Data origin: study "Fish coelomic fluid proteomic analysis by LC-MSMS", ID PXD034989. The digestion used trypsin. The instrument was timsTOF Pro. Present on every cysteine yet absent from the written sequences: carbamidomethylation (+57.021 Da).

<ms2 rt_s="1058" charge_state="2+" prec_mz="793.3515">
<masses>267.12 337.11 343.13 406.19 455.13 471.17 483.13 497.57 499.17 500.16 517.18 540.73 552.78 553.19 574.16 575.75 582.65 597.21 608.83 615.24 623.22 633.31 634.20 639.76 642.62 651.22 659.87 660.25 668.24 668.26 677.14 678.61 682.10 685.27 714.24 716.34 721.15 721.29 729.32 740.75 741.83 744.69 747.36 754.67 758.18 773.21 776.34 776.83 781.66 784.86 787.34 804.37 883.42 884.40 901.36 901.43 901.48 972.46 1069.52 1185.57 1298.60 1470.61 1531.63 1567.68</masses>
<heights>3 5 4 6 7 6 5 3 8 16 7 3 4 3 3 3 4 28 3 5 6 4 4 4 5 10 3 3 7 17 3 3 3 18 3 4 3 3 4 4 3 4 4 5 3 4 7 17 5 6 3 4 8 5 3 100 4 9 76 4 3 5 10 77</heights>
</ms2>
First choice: QCNNPAPGNGGLACR
Conf.: very strong
Runners-up: -
Mods: only the fixed ones; Calculated monoisotopic mass: 1584.6885 Da; Precursor error: -0.1 ppm; Share of listed intensity explained: 49%; Backbone bonds with an ion: 8 of 14; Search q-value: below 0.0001; Source protein: Complement component C8 beta chain (LOC116045616, A0A8D0AA01); Measured neutral mass: 1584.688 Da
Labelled peaks: 406.19 is y3, 499.17 is b4-H2O, 500.16 is b4-NH3, 517.18 is b4, 597.21 is b5-NH3, 633.31 is y6, 668.24 is b6-NH3, 685.27 is b6, 729.32 is y14(2+), 747.36 is y7, 787.34 is y8-NH3, 804.37 is y8, 884.40 is y9-NH3, 901.43 is y9, 972.46 is y10, 1069.52 is y11